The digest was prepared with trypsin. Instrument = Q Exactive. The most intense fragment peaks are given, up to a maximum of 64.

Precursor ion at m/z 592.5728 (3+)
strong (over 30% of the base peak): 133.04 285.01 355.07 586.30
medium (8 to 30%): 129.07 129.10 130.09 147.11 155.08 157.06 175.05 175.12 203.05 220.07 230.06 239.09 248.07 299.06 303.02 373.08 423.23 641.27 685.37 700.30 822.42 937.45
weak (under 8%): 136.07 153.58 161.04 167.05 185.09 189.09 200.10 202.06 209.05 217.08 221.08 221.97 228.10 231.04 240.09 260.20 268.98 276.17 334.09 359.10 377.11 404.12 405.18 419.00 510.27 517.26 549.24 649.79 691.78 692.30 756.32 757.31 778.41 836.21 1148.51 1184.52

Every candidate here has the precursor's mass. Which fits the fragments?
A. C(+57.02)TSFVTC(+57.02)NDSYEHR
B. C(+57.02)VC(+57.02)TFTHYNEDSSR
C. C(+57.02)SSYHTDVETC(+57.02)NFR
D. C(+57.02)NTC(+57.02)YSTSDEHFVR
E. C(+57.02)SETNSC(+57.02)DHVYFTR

Final answer: E, C(+57.02)SETNSC(+57.02)DHVYFTR. Ion types: b and y; matched: 1 for A, 1 for B, 2 for C, 1 for D and 12 for E.

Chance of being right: 99%
Marked peaks:
y1: 175.12
y2: 276.17
y3: 423.23
y4: 586.30
y5: 685.37
y6: 822.42
y7: 937.45
y8^2: 549.24
y9: 1184.52
y11^2: 700.30
b2: 248.07
b3: 377.11
y10-17^2: 641.27
y11-17^2: 691.78
y12-17^2: 756.32
b2-18: 230.06
b3-18: 359.10
a1: 133.04
a2: 220.07
immonium Y: 136.07